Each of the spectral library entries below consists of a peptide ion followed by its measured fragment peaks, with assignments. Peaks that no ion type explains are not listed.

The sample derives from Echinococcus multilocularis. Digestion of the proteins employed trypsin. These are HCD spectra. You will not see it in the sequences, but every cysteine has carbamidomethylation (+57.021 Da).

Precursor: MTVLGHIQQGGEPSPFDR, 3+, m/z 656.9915
157.097 (17.9) = internal PS-CO
171.112 (10.4) = internal LG
175.119 (64.0) = y1
185.092 (12.1) = internal PS
195.087 (14.0) = internal GH
205.100 (32.7) = a2
215.085 (28.9) = b2-H2O
233.095 (22.4) = b2
267.637 (14.1) = y4++
302.637 (16.1) = y5-NH3++
308.173 (27.9) = internal LGH
314.152 (18.1) = b3-H2O
359.679 (12.2) = y6++
534.268 (44.5) = y4
621.296 (22.7) = y5
718.352 (100.0) = y6
904.416 (13.1) = y8
961.432 (27.4) = y9
1089.492 (13.7) = y10
1200.517 (12.6) = y11-NH3
1217.558 (22.9) = y11
Posterior probability: 99%

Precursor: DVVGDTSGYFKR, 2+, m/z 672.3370
120.081 (7.7) = imm. F
129.103 (16.1) = internal VG-CO
136.076 (18.7) = imm. Y
157.097 (4.9) = internal VG
175.119 (26.1) = y1
187.108 (100.0) = a2
215.103 (75.1) = b2
272.124 (10.3) = internal VGD
314.170 (4.7) = b3
429.726 (4.1) = y7++
450.282 (6.6) = y3
515.753 (6.0) = y9++
565.284 (9.1) = y10++
670.366 (15.9) = y5
757.398 (22.4) = y6
858.447 (32.4) = y7
973.475 (15.6) = y8
1013.473 (5.7) = y9-NH3
1030.496 (72.9) = y9
1129.564 (27.3) = y10
Posterior probability: 99%

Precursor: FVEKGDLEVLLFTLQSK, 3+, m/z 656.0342
147.113 (36.5) = y1
199.181 (31.5) = internal LL-CO
215.140 (17.6) = internal TL
219.149 (20.1) = a2
227.175 (21.7) = internal LL
234.145 (27.5) = y2
240.134 (14.9) = internal EK-H2O
242.150 (16.6) = internal LQ
249.123 (14.5) = internal FT
258.145 (17.9) = internal EK
344.195 (38.8) = y3-H2O
345.176 (26.0) = y3-NH3
362.205 (35.4) = y3
475.289 (27.0) = y4
576.336 (47.6) = y5
723.404 (100.0) = y6
789.415 (15.5) = b7
836.488 (47.6) = y7
918.455 (68.3) = b8
949.571 (16.0) = y8
1017.524 (43.5) = b9
1130.609 (16.5) = b10
Posterior probability: 99%

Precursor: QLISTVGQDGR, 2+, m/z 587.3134
84.045 (9.8) = imm. Q-NH3
86.097 (100.0) = imm. L/I
101.071 (13.7) = a1
158.093 (8.5) = y1-NH3
175.119 (18.6) = y1
214.155 (72.5) = a2
224.140 (52.8) = b2-H2O
225.123 (8.2) = b2-NH3
232.141 (61.5) = y2
242.149 (36.3) = b2
338.207 (22.8) = b3-NH3
347.168 (9.8) = y3
355.234 (17.8) = b3
532.247 (61.5) = y5
578.310 (16.5) = precursor-H2O++
631.315 (32.3) = y6
732.363 (24.4) = y7
819.397 (97.5) = y8
932.479 (64.2) = y9
Posterior probability: 99%

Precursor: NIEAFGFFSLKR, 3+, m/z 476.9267
102.056 (8.6) = imm. E
120.081 (100.0) = imm. F
173.092 (12.4) = internal EA-CO
175.119 (20.9) = y1
177.102 (7.0) = internal FG-CO
183.076 (4.8) = internal EA-H2O
183.113 (14.3) = internal SL-H2O
191.118 (9.7) = internal AF-CO
200.139 (53.4) = a2
201.087 (11.6) = internal EA
201.123 (5.9) = internal SL
205.097 (5.6) = internal FG
211.108 (3.9) = b2-NH3
219.113 (3.8) = internal AF
228.134 (6.7) = b2
303.214 (5.1) = y2
325.703 (5.3) = y5++
399.234 (3.8) = y6++
416.298 (5.1) = y3
427.747 (9.2) = y7++
501.283 (8.5) = y8++
503.330 (20.3) = y4
650.399 (25.2) = y5
797.470 (7.5) = y6
854.489 (25.4) = y7
1001.556 (7.2) = y8
Posterior probability: 99%